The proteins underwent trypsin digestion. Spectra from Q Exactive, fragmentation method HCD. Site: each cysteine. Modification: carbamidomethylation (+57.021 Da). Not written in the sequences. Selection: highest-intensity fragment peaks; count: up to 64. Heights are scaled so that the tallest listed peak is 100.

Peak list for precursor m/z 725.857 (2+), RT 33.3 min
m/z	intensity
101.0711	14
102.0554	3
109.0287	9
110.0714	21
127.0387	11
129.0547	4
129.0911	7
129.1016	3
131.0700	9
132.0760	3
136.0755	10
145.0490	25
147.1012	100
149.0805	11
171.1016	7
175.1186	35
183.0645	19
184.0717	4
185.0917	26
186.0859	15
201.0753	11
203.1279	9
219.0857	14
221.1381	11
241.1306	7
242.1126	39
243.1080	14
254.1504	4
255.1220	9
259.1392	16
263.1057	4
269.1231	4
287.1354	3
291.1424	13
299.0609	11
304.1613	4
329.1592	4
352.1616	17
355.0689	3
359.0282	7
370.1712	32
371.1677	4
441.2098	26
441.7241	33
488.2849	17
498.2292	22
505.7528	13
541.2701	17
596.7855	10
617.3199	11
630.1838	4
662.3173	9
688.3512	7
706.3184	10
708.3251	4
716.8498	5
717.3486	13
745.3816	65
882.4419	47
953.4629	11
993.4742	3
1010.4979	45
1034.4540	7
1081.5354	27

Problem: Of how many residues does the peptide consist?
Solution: 15 amino acid residues.

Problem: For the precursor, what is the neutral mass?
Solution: Take the m/z, subtract 1.00728, multiply what remains by 2, and you get 1449.699 Da.

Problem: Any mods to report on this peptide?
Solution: Yes, namely formylation on the N-terminus.

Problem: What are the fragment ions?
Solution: {"101.0711": "Q immonium", "102.0554": "E immonium", "110.0714": "H immonium", "175.1186": "y1+", "185.0917": "b2+", "186.0859": "internal-GQ", "242.1126": "b3+", "243.1080": "internal-GGQ", "287.1354": "y2-NH3+", "304.1613": "y2+", "352.1616": "b4-H2O+", "370.1712": "b4+", "441.2098": "b5+", "441.7241": "y8++", "488.2849": "y4+", "498.2292": "b6+", "505.7528": "y10++", "541.2701": "y11++", "596.7855": "y12-NH3++", "617.3199": "y5+", "662.3173": "y14++", "688.3512": "y6+", "706.3184": "b8+", "716.8498": "parent-H2O++", "717.3486": "parent-NH3++", "745.3816": "y7+", "882.4419": "y8+", "993.4742": "y10-NH3+", "1010.4979": "y10+", "1034.4540": "b12+", "1081.5354": "y11+"}

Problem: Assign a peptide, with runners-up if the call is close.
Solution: (fo)-VGGQAGAHGAEALER
Conf.: probable

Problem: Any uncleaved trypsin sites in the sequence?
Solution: The peptide contains none.